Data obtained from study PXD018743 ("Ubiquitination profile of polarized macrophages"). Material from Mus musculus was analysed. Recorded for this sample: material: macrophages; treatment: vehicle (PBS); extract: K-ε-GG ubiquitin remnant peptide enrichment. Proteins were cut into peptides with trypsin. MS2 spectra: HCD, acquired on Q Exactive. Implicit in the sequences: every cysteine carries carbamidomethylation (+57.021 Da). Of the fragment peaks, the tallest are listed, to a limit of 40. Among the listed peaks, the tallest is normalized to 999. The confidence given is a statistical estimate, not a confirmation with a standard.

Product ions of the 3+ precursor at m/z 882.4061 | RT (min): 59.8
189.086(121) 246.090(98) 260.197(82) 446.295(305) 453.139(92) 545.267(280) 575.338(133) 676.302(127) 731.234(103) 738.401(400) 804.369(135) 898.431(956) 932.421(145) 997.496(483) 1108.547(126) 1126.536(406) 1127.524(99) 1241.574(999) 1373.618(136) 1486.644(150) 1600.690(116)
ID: STNK(gg)MQQLNNMDEVCYESVLK
Probability: 99%
Not ruled out: none
Modified residues: a diglycine remnant of ubiquitin on K4 | Molecular formula: C108H177N31O40S3 | Theoretical neutral mass: 2644.1931 Da | Error: +1.3 ppm | Precursor neutral mass: 2644.196 Da | Order not fixed by the main ion series: S1-T2, N3-K4, N10-M11, S18-V19, L20-K21
Fragment ions: 189.09 -> b2 | 246.09 -> NM internal | 260.20 -> y2 | 446.30 -> y4 | 453.14 -> CYE internal | 545.27 -> b4 | 575.34 -> y5 | 676.30 -> b5 | 738.40 -> y6 | 804.37 -> b6 | 898.43 -> y7 | 932.42 -> b7 | 997.50 -> y8 | 1108.55 -> y9-H2O | 1126.54 -> y9 | 1241.57 -> y10 | 1486.64 -> y12 | 1600.69 -> y13